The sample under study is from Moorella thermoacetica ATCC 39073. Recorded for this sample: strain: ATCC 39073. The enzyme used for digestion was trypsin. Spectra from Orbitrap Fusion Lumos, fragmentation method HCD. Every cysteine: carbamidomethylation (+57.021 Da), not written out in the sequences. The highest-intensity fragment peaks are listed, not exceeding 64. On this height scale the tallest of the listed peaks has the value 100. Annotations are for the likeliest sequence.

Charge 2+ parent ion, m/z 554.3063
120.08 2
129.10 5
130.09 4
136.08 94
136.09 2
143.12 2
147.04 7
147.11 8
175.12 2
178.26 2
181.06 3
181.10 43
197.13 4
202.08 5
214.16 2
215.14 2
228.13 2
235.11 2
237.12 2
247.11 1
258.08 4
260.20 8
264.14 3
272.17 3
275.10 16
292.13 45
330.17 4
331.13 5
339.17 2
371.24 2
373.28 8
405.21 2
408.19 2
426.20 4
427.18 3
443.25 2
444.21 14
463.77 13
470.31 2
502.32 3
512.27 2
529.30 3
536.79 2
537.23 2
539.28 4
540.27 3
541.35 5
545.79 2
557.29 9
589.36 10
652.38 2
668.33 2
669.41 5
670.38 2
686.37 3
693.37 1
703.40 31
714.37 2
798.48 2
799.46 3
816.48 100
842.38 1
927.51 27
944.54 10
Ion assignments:
ion	m/z
y1 +K	147.11
y2 +L	260.20
y3 +L	373.28
y4 +E	502.32
y5 +S	589.36
y6 +N	703.40
y7 +I	816.48
y8 +Q	944.54
b2 +YQ	292.13
b3 +I	405.21
y1-H2O	129.10
y1-NH3	130.09
y6-NH3	686.37
y7-H2O	798.48
y7-NH3	799.46
y8-NH3	927.51
y8-H2O(2+)	463.77
b2-NH3	275.10
a2	264.14
parent-NH3(2+)	545.79
internal NS	202.08
internal IN	228.13
internal SEL	330.17
internal NSE	331.13
internal SELL	443.25
internal INSE	444.21
imm(Y)	136.08
Interpretation: YQINSELLK [0.99]
Mods: none
Elemental formula: C50H82N12O16
Matched intensity: 75%
Backbone bonds with an ion: 8 of 8
Observed mass: 1106.598 Da